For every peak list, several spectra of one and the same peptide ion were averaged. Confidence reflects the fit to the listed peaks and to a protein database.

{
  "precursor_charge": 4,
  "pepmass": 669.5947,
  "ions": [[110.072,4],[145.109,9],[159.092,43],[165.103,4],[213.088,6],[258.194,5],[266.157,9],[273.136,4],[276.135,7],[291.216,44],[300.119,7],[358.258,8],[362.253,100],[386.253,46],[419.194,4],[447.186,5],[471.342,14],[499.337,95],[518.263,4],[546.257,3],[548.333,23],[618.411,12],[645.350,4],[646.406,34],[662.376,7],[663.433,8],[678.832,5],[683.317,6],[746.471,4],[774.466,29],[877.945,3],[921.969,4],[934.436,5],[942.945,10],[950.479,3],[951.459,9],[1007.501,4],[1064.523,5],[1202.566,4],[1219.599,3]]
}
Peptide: (+144.10)-LGALFQPDSFVHGNSGAGNNWAK(+144.10) (near certain)
PTMs: an iTRAQ 4-plex tag on the N-terminus and an iTRAQ 4-plex tag on K23; Elemental formula: C115[13C]6H179N33[15N]2O34; Monoisotopic mass: 2674.3496 Da; Intensity explained: 95%; Bond coverage: 13 of 22; Order taken from the database: G2-A3, P7-V11, G13-A17
Matched peaks: 110.072 = H immonium, 145.109 = tag ion, 159.092 = W immonium, 213.088 = int. PD, 258.194 = b1, 266.157 = y3-NH3 2+, 276.135 = int. FQ, 291.216 = y1, 300.119 = int. PDS, 358.258 = a3, 362.253 = y2, 386.253 = b3, 447.186 = int. PDSF, 471.342 = a4, 499.337 = b4, 546.257 = int. PDSFV, 548.333 = y3, 618.411 = a5, 645.350 = y4-NH3, 646.406 = b5, 662.376 = y4, 678.832 = y12 2+, 683.317 = int. PDSFVH, 746.471 = a6, 774.466 = b6, 877.945 = b16-NH3 2+, 921.969 = b17 2+, 942.945 = y17-NH3 2+, 950.479 = b18 2+, 951.459 = y17 2+, 1007.501 = b19 2+, 1064.523 = b20 2+, 1202.566 = y11-NH3, 1219.599 = y11

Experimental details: Origin (species): Plasmodium falciparum. Fragmentation | HCD.